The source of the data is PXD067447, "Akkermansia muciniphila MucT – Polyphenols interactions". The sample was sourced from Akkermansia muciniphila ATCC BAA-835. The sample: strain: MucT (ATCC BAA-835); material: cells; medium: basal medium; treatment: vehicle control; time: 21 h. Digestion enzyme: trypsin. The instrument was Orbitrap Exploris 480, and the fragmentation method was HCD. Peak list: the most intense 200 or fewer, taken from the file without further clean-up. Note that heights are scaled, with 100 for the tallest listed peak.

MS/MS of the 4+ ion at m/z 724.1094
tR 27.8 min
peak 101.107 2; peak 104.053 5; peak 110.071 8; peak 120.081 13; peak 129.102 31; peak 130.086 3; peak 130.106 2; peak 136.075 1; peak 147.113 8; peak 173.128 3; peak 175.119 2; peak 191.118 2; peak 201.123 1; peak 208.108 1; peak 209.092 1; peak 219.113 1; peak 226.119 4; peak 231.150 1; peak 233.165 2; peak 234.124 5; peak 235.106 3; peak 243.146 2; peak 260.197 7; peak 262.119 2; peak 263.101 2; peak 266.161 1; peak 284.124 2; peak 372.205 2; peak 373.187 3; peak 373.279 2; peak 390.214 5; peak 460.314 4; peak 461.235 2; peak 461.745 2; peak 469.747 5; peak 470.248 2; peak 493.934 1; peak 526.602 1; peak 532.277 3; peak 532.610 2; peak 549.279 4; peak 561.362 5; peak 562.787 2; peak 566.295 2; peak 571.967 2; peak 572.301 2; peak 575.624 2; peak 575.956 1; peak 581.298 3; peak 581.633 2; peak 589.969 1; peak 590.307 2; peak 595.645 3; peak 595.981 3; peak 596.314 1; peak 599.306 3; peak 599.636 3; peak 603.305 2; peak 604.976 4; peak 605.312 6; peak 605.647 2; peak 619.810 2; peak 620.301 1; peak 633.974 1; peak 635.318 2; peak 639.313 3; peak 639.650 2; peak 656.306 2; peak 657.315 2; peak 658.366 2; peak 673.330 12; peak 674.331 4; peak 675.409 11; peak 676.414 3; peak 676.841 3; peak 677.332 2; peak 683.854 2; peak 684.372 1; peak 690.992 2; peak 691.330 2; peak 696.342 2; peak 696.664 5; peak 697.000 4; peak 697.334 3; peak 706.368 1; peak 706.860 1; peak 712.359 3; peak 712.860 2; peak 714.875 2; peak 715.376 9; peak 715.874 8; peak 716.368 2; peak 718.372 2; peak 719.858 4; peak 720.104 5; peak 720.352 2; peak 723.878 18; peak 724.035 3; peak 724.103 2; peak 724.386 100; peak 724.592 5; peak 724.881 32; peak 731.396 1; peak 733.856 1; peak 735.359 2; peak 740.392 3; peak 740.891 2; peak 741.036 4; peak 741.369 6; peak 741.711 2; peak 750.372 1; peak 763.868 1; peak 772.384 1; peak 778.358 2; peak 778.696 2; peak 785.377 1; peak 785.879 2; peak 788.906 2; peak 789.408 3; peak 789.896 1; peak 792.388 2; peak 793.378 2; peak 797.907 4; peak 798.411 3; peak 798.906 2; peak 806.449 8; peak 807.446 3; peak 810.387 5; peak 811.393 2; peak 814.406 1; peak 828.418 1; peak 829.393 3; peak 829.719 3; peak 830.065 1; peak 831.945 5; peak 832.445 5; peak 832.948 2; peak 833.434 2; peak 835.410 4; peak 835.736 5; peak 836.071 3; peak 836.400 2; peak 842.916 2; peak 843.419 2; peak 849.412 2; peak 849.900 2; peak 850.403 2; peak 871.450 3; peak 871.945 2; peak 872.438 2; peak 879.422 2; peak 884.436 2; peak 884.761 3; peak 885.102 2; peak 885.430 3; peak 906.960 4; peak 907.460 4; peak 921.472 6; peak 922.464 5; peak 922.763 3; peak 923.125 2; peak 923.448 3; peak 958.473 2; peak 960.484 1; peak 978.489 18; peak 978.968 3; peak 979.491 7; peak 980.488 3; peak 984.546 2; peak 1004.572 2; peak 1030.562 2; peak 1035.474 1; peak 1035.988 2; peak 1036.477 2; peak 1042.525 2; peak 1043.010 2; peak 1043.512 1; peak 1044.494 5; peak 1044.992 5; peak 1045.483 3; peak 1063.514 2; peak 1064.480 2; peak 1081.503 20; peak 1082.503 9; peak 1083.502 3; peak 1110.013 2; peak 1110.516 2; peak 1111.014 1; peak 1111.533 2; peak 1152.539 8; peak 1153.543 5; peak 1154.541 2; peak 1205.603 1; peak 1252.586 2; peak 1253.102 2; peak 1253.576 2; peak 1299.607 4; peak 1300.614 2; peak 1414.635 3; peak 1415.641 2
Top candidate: KNFPADHKWNKLDFACGDMNTSIIK
Chance of being right: 99%
Modified residues: none
Chemical formula: C129H197N35O37S2
Theoretical neutral mass: 2892.4051 Da
Mass error: +1.2 ppm
Intensity explained: 54%
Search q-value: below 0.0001
Protein match: Glycosyl hydrolase family 109 protein 1 (Amuc_0017, B2UL75)
Organism: Akkermansia muciniphila
Neutral mass: 2892.408 Da
Stretches of unproven order: K1-N2, P4-D6
Peak annotations: 147.113 y1; 260.197 y2; 373.279 y3; 460.314 y4; 561.362 y5; 675.409 y6; 806.449 y7; 921.472 y8; 461.235 y8 2+; 978.489 y9; 1081.503 y10; 1152.539 y11; 1299.607 y12; 1414.635 y13; 828.418 y15 2+; 1042.525 y18 2+; 741.036 y19 3+; 835.410 y22 3+; 884.436 y23 3+; 243.146 b2; 390.214 b3; 673.330 b6; 810.387 b7; 469.747 b8 2+; 562.787 b9 2+; 619.810 b10 2+; 683.854 b11 2+; 740.392 b12 2+; 493.934 b12 3+; 797.907 b13 2+; 532.277 b13 3+; 871.450 b14 2+; 581.298 b14 3+; 906.960 b15 2+; 604.976 b15 3+; 958.473 b16 2+; 639.313 b16 3+; 1044.494 b18 2+; 696.664 b18 3+; 1110.013 b19 2+; 778.358 b20 3+; 129.102 y1-H2O; 130.086 y1-NH3; 960.484 y9-H2O; 1064.480 y10-NH3; 226.119 b2-NH3; 372.205 b3-H2O; 373.187 b3-NH3; 656.306 b6-NH3; 792.388 b7-H2O; 731.396 b12-H2O 2+; 788.906 b13-H2O 2+; 1035.988 b18-NH3 2+; 101.107 a1; 719.858 precursor-NH3 4+; 173.128 internal SI-CO; 191.118 internal FA-CO; 201.123 internal SI; 219.113 internal FA; 234.124 internal NF-CO; 235.106 internal DF-CO; 262.119 internal NF; 263.101 internal DF; 266.161 internal HK; 284.124 internal PAD; 549.279 internal PADHK; 735.359 internal PADHKW; 104.053 M immonium; 110.071 H immonium; 120.081 F immonium; 130.106 y1-H2O isotope; 470.248 b8 2+ isotope; 532.610 b13 3+ isotope; 581.633 b14 3+ isotope; 605.312 b15 3+ isotope; 605.647 b15 3+ 2nd isotope; 639.650 b16 3+ isotope; 657.315 b6-NH3 isotope; 674.331 b6 isotope; 676.414 y6 isotope; 697.000 b18 3+ isotope; 697.334 b18 3+ 2nd isotope; 720.104 precursor-NH3 4+ isotope; 720.352 precursor-NH3 4+ 2nd isotope; 740.891 b12 2+ isotope; 741.369 y19 3+ isotope; 778.696 b20 3+ isotope; 789.408 b13-H2O 2+ isotope; 798.411 b13 2+ isotope; 798.906 b13 2+ 2nd isotope; 807.446 y7 isotope; 811.393 b7 isotope; 871.945 b14 2+ isotope; 907.460 b15 2+ isotope; 979.491 y9 isotope; 980.488 y9 2nd isotope; 1044.992 b18 2+ isotope; 1082.503 y10 isotope; 1083.502 y10 2nd isotope; 1110.516 b19 2+ isotope; 1111.014 b19 2+ 2nd isotope; 1153.543 y11 isotope; 1154.541 y11 2nd isotope; 1300.614 y12 isotope; 1415.641 y13 isotope